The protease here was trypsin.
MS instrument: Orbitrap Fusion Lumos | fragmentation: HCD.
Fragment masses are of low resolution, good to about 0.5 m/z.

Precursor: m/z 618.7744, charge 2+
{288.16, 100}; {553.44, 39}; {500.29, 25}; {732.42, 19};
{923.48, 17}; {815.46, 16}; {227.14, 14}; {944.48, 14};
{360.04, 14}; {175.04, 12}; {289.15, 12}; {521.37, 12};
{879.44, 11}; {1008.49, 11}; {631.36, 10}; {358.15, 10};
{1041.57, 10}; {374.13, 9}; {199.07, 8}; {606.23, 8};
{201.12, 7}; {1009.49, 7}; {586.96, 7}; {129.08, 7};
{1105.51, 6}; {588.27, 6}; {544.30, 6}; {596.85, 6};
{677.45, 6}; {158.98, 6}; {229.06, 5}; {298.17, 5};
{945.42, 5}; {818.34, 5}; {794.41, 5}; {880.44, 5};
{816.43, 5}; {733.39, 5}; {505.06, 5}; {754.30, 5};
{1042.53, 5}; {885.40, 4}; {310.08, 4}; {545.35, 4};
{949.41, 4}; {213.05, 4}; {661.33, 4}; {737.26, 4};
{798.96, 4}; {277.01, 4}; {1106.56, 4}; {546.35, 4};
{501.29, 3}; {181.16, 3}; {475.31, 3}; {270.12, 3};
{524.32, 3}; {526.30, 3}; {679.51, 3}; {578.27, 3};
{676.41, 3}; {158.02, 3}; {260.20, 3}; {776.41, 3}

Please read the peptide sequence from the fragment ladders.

Precursor m/z = 618.7744, charge = 2+, neutral mass = 1235.534 Da.

Series: y; read from: C-terminus; start: water plus a proton (19.018):
y1 175.04: +156.02 = R
y2 288.16: +113.12 = L/I
y4 500.29: +212.13 = a gap (could be D + P, or L/I + V, in either order)
y5 631.36: +131.07 = M
y6 732.42: +101.06 = T
y7 879.44: +147.02 = tentatively F, or M(+15.99)
y8 1008.49: +129.05 = E
y9 1105.51: +97.02 = P
Beyond the last y ion, up to the whole peptide (MH+): 131.03 = M

Series: b; read from: N-terminus; start: a proton (1.007):
b2 229.06: +228.05 = a gap (could be D + L/I, or E + V, or M + P, or N + N, in either order)
b3 358.15: +129.09 = E
b5 606.23: +248.08 = a gap (could be F + T, or M(+15.99) + T, in either order)
b6 737.26: +131.03 = M
b8 949.41: +212.15 = a gap (could be D + P, or L/I + V, in either order)
What remains between the final b ion and the whole peptide (MH+, less water)? 269.12 = a gap (could be L/I + R, in either order)

Sequence with mass gaps: MPE{147.02}TM{212.15}LR. L = Leu or Ile.

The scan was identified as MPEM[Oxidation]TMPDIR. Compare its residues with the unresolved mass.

147.02: M[Oxidation], 147.035 by calculation
212.15: PD, 212.080 by calculation
Peptide mass: 1235.535 Da (calculated).

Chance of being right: 99%
Peak labels: 158.02 (y1-NH3+), 175.04 (y1+), 201.12 (a2+), 229.06 (b2+), 270.12 (y2-H2O+), 288.16 (y2+), 358.15 (b3+), 500.29 (y4+), 501.29 (y4+ M+1), 553.44 (y9++), 578.27 (a5+), 588.27 (b5-H2O+), 606.23 (b5+), 631.36 (y5+), 732.42 (y6+), 733.39 (y6+ M+1), 737.26 (b6+), 879.44 (y7+), 880.44 (y7+ M+1), 949.41 (b8+), 1008.49 (y8+), 1009.49 (y8+ M+1), 1105.51 (y9+), 1106.56 (y9+ M+1)